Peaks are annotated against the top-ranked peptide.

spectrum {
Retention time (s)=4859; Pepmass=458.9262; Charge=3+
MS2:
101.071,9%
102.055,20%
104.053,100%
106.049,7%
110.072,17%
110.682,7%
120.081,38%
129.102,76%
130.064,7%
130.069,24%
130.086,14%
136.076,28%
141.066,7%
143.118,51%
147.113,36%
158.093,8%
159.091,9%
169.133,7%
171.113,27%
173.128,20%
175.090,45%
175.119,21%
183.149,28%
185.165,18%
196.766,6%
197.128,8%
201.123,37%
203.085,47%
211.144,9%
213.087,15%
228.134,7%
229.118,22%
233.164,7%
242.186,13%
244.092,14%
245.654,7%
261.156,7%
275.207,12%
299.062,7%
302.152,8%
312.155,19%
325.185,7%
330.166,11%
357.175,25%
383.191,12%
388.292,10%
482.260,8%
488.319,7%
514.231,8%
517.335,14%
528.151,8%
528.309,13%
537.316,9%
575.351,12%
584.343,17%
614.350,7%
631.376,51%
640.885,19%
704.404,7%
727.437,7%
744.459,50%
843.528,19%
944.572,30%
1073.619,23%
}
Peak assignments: immonium E = 102.055 | immonium M = 104.053 | y1-H2O = 129.102 | y1-NH3 = 130.086 | internal AV-CO = 143.118 | y1 = 147.113 | internal AV = 171.113 | internal TV-CO = 173.128 | a2 = 175.090 | internal TV = 201.123 | b2 = 203.085 | internal IN = 228.134 | internal VE = 229.118 | internal LK = 242.186 | internal NE = 244.092 | y2 = 275.207 | b3 = 302.152 | internal VET-H2O = 312.155 | internal VET = 330.166 | internal INE = 357.175 | y3 = 388.292 | b5-H2O = 514.231 | y4 = 517.335 | y9-H2O++ = 528.309 | y9++ = 537.316 | y5-NH3 = 614.350 | y5 = 631.376 | y6-NH3 = 727.437 | y6 = 744.459 | y7 = 843.528 | y8 = 944.572 | y9 = 1073.619
Interpretation: MAVETVINELKK (0.99)
Mods: none; Calculated mass: 1373.7588 Da; Precursor mass error: -1.5 ppm; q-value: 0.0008; Organism: Dicentrarchus labrax; Precursor neutral mass: 1373.757 Da; Cleavage: one end was not made by the enzyme; Order taken from the database: M1-A2

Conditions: Sample organism: Dicentrarchus labrax. Sample conditions: material: liver; time: 85 days of feeding. Digestion of the proteins employed trypsin. Instrument = Q Exactive.